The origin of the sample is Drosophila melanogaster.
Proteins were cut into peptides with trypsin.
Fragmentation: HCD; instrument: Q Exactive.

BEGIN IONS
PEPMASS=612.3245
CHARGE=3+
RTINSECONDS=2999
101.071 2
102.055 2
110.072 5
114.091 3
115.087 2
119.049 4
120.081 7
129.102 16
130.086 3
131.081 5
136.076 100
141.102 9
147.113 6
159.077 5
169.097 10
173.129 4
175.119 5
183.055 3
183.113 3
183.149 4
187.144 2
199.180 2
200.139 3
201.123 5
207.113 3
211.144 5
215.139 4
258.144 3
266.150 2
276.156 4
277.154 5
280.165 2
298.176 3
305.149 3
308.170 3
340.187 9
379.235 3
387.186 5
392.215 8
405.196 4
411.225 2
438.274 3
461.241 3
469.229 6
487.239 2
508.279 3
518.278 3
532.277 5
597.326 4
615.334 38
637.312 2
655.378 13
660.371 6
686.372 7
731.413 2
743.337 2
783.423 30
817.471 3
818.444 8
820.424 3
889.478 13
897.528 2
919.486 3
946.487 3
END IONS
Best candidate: SAAKPSLYAYPAPLEEK
Estimated confidence: 0.99
Mods: none; Theoretical neutral mass: 1833.9513 Da; Matched intensity: 83%; Bond coverage: 11 of 16; From protein: 26S proteasome non-ATPase regulatory subunit 1 (Rpn2, Q9V3P6); Residues: 820-836; Neutral mass: 1833.952 Da; Order not fixed by the main ion series: S1-A2, A3-L7
Peak annotations:
mz,ion
136.08,imm Y
615.33,y5
783.42,y7
129.10,y1-H2O
889.48,b9
655.38,b7
169.10,internal PA
141.10,internal PA-CO
340.19,internal PLE
818.44,b8
392.22,y7(2+)
686.37,y6
469.23,internal PLEE
147.11,y1
211.14,internal PL
131.08,a2
159.08,b2
201.12,internal SL
532.28,internal PSLYA
277.15,internal LY
387.19,y3-H2O
183.15,internal PL-CO
276.16,y2
405.20,y3
173.13,internal SL-CO
597.33,y5-H2O
508.28,internal PAPLE
298.18,internal PSL
258.14,y2-H2O
946.49,y8
308.17,y5(2+)
200.14,internal AK
461.24,internal PSLY
130.09,y1-NH3
518.28,y4
379.24,internal PAPL
183.11,internal SL-H2O
411.23,internal APLE
102.06,imm E
266.15,internal PAP
280.17,internal PSL-H2O